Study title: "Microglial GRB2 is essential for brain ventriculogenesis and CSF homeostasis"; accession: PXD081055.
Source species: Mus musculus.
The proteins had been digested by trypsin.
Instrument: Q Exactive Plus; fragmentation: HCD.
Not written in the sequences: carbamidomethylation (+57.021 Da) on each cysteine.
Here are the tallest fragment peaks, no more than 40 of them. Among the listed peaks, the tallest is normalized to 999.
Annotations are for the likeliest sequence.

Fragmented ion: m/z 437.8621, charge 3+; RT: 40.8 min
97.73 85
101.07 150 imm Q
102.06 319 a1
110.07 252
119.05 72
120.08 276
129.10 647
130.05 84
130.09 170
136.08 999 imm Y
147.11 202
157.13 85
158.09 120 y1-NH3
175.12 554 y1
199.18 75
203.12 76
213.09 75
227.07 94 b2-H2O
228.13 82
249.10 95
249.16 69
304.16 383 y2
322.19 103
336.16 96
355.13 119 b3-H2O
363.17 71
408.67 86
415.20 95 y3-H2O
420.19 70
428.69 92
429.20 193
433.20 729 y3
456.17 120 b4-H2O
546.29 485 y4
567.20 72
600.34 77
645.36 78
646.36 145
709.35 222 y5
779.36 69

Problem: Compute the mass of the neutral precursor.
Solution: With 1.00728 as the proton mass, (m/z − 1.00728) × 3 = 1310.564 Da.

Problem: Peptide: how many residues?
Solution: Residues: 10.

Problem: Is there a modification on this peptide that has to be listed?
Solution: Modifications to report: none.

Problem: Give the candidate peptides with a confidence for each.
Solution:
  EDQTEYLEER - confident

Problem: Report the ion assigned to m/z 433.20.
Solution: Peak at m/z 433.20, assigned y3: the last 3 residues (EER), charge 1+.